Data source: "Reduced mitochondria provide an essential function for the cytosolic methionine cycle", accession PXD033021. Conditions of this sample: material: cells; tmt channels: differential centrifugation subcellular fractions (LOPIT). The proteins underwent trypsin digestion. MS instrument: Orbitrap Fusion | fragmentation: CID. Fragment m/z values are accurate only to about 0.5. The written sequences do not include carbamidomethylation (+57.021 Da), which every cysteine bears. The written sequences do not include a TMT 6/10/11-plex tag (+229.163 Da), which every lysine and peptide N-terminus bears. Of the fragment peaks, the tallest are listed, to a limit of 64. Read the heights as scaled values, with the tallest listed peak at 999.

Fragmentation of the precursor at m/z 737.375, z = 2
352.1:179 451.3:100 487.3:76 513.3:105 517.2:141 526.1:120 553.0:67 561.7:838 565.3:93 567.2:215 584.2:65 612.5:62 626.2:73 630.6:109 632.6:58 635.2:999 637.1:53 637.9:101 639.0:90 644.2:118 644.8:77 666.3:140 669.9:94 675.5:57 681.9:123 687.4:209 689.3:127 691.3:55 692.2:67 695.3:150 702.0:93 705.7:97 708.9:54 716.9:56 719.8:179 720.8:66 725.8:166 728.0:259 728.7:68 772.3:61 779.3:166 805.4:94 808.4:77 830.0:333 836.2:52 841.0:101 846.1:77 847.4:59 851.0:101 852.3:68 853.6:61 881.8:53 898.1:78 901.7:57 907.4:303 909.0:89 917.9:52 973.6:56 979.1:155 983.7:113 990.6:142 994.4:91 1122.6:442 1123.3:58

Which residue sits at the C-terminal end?
Tryptophan [W].

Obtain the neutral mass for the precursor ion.
1472.735 Da, calculated as (m/z − 1.00728) × 2.

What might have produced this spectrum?
CYLLQSGAFW
ID confidence: confident
Alternatives: none

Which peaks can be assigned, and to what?
* 352.1 = y2
* 567.2 = y5
* 666.3 = b3
* 695.3 = y6
* 779.3 = b4
* 808.4 = y7
* 907.4 = b5
* 994.4 = b6
* 1122.6 = b8

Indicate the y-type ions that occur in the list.
y2, y5, y6 and y7.